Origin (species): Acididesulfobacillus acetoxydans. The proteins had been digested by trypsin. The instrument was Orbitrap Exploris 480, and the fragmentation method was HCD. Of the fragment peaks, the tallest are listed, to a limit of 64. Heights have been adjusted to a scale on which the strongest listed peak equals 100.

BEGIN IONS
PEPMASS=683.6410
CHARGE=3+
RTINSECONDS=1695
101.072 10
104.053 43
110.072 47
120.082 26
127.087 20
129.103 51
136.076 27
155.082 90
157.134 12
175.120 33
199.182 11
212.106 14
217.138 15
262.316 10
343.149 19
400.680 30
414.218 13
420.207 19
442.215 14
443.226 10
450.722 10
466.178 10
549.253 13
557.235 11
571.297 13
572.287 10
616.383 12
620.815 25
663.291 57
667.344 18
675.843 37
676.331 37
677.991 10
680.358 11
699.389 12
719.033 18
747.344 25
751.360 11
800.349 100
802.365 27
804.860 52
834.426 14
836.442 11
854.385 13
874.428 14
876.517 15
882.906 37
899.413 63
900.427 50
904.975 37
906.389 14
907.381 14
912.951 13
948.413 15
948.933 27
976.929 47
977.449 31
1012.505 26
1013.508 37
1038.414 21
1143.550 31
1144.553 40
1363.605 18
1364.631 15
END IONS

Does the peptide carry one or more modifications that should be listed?
No, there is none to report.

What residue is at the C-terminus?
R (arginine).

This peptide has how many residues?
The peptide is 18 residues long.

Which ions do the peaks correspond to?
175.120	y1
420.207	y3
549.253	y4
663.291	y5
800.349	y6
400.680	y6 2+
899.413	y7
1012.505	y8
1143.550	y9
572.287	y9 2+
155.082	b2
343.149	b4
442.215	b5
557.235	b6
906.389	b9
127.087	a2
414.218	a5
104.053	immonium M
110.072	immonium H
136.076	immonium Y
1144.553	y9 isotope

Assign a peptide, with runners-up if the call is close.
PGMGVDEGYMIVHNEMNR (secure, 99%)